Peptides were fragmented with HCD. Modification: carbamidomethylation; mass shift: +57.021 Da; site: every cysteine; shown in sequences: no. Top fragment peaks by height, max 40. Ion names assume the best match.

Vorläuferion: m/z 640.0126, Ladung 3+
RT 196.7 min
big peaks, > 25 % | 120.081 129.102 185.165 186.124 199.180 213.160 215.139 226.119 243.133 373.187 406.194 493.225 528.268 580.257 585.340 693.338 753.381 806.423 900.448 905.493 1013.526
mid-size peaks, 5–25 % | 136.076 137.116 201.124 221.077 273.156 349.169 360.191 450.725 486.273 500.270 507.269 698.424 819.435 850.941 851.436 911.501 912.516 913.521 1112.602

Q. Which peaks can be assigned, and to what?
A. 221.077 (y2); 349.169 (y3); 406.194 (y4); 493.225 (y5); 580.257 (y6); 693.338 (y7); 806.423 (y8); 905.493 (y9); 243.133 (b2); 528.268 (b5); 753.381 (b7); 900.448 (b8); 1013.526 (b9); 1112.602 (b10); 215.139 (a2); 500.270 (a5); 185.165 (internal LV-CO); 186.124 (internal GK); 201.124 (internal IS); 213.160 (internal LV); 226.119 (internal PQ); 273.156 (internal SGK); 360.191 (internal SSGK); 373.187 (internal PQF); 486.273 (internal PQFL); 585.340 (internal PQFLV); 698.424 (internal PQFLVL); 120.081 (F immonium)

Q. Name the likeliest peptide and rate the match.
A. IEEGVPQFLVLISSGKSD [firm, 99%]

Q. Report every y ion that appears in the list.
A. y2, y3, y4, y5, y6, y7, y8 and y9.

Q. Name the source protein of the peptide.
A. Collagen alpha-3(VI) chain (COL6A3, P12111), residues 1332 to 1349.

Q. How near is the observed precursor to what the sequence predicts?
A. With a calculated m/z of 640.0104, the error comes to +3.4 ppm.

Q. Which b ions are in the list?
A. b2, b5, b7, b8, b9 and b10.